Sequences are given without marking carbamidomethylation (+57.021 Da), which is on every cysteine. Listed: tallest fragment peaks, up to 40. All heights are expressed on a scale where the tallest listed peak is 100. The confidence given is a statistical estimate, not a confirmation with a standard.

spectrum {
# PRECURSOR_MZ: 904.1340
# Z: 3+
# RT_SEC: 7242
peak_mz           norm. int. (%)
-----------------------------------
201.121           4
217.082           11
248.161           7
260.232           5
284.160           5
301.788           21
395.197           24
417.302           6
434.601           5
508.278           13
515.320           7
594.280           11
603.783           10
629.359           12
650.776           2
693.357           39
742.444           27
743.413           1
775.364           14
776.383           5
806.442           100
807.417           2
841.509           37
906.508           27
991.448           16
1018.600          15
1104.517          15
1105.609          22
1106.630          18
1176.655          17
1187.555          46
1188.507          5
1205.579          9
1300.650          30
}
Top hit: LGEFNDVDTLTLSEASLVINALM[Oxidation]TK
Confidence in the match: 0.99
Mods: oxidation on M23
Precursor mass error: +0.7 ppm
Share of listed intensity explained: 78%
Cleavages seen: 12 of 24
Species: Sordaria macrospora
Neutral mass: 2709.380 Da
Marked peaks:
y7: 806.44
b11-H2O: 1187.56
y6: 693.36
y8-CH4SO: 841.51
b12-H2O: 1300.65
y7-CH4SO: 742.44
y3: 395.20
y10: 1105.61
y11: 1176.66
b9: 991.45
b10: 1104.52
y9: 1018.60
b7: 775.36
y4: 508.28
y6-CH4SO: 629.36
internal DT: 217.08
b11: 1205.58
y2: 248.16
y5-CH4SO: 515.32

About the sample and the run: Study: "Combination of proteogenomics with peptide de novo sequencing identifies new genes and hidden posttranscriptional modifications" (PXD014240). The sample is from Sordaria macrospora. The sample: strain: R19027 (wild type); genotype: wild type; genome: PRJNA391581; material: mycelium; time: 7 days; medium: BMM liquid medium; method: trypsin digestion, pH 8. The digest was prepared with trypsin.